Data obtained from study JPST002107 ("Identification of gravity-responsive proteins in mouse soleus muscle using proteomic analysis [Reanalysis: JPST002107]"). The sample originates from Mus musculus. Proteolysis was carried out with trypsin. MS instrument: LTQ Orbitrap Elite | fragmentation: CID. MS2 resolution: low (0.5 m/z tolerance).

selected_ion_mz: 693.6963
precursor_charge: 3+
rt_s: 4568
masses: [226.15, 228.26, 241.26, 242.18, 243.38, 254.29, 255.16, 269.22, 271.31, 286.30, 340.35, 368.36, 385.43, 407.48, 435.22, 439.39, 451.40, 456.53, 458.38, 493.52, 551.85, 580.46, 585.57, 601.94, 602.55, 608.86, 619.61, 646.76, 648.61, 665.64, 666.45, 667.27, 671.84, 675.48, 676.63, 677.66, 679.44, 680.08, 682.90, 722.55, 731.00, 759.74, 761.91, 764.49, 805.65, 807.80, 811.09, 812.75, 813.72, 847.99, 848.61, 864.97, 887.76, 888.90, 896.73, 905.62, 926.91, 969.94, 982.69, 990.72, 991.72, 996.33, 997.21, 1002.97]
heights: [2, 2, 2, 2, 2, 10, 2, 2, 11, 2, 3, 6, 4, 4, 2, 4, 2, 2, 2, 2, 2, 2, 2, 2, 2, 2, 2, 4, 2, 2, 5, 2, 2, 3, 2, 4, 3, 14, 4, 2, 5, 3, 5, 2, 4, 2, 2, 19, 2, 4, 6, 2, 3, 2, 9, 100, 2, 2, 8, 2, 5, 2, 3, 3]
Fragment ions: 646.76 y5+, 759.74 y6+ +L, 887.76 y7+ +Q, 666.45 y11++, 731.00 y12++ +E, 812.75 y13++ +Y, 990.72 y16++ +K(carb)NA, 271.31 b2+ +VK(carb), 385.43 b3+ +N, 619.61 b5+ +AY, 254.29 b2-NH3+, 368.36 b3-NH3+
Best candidate: VK(carb)NAYEESLDQLETLKR - 55%; alternatively (carb)-VKNAYEESLDQLETLKR - 30%
Protein's organism: Mus musculus